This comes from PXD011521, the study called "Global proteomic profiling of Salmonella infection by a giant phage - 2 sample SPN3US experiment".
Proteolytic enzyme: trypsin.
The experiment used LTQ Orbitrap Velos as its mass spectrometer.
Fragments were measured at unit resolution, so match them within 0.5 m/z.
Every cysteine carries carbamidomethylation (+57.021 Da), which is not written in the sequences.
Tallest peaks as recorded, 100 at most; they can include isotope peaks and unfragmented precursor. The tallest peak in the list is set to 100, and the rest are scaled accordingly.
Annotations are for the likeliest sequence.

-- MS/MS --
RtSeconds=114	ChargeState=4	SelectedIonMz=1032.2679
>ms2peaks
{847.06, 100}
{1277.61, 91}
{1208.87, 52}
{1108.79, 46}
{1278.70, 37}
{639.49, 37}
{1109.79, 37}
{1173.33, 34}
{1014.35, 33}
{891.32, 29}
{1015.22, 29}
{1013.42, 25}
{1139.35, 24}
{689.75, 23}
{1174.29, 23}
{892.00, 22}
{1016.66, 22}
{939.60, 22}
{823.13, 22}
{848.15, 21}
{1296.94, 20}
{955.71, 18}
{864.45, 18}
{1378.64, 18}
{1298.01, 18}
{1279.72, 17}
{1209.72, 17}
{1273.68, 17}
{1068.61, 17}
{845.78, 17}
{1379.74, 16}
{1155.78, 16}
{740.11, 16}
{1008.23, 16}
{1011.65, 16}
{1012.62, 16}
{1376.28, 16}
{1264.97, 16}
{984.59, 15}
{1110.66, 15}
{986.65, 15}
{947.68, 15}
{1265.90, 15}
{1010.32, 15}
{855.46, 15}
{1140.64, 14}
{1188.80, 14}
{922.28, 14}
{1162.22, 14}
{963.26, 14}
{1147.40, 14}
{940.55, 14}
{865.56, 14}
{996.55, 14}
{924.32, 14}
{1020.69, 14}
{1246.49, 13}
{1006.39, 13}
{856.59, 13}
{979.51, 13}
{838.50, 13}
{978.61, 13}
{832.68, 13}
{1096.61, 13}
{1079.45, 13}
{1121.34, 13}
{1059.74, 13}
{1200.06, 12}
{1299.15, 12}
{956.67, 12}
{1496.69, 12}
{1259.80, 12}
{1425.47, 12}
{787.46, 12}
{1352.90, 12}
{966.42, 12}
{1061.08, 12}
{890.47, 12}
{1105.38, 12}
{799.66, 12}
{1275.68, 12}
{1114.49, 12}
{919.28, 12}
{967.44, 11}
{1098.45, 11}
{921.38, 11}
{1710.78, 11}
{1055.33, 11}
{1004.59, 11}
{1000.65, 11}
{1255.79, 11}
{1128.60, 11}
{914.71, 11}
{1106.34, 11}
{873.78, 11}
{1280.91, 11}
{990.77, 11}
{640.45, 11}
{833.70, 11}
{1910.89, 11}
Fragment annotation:
ion	m/z
y12	1277.61
y23++	1208.87
y21++	1108.79
y12 13C	1278.70
y12++	639.49
y22++	1173.33
y8	864.45
y9	978.61
y10	1079.45
b14	1496.69
b27++	1425.47
b16	1710.78
b18	1910.89
Sequence: TCGVLSEDDTFGTITIAEP(ox)IGIICGIVPTTNPTSTAIFK (prob. 25%); alternatively something unlisted (prob. 75%)
Precursor neutral mass: 4125.042 Da